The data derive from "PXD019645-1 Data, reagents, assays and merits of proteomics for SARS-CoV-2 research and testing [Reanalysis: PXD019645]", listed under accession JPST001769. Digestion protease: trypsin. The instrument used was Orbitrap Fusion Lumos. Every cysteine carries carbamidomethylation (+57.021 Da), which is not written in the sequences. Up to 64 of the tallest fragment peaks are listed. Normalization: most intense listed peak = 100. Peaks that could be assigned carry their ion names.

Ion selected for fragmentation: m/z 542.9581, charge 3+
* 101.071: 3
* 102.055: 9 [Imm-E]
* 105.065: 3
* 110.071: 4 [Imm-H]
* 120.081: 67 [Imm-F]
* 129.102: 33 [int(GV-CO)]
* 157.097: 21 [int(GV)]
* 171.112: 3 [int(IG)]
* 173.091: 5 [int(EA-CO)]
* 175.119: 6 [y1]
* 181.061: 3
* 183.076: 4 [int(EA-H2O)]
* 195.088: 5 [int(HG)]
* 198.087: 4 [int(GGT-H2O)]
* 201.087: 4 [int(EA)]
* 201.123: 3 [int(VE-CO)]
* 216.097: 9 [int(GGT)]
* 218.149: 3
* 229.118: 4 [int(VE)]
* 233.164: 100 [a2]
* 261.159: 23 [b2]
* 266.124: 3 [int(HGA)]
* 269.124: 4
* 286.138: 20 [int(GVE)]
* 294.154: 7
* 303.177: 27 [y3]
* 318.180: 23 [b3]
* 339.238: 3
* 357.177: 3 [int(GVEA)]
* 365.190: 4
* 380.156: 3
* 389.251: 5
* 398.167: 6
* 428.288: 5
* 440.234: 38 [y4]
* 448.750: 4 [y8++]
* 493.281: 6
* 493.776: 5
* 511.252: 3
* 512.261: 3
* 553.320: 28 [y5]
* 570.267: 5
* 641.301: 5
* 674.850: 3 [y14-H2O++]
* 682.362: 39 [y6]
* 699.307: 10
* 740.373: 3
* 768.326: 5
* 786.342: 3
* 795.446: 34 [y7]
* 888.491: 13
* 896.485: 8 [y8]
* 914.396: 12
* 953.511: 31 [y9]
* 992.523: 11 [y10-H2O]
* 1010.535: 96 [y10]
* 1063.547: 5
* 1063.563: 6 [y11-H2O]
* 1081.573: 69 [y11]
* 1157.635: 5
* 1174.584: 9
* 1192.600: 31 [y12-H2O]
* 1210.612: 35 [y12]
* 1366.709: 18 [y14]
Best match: FIGVEAGGTLELHGAR [0.99]
Modifications: none
Formula: C72H115N21O22
Theoretical neutral mass: 1625.8526 Da
Mass error: -0.1 ppm
Matched intensity: 86%
Order not shown by the fragments: F1-I2, G14-A15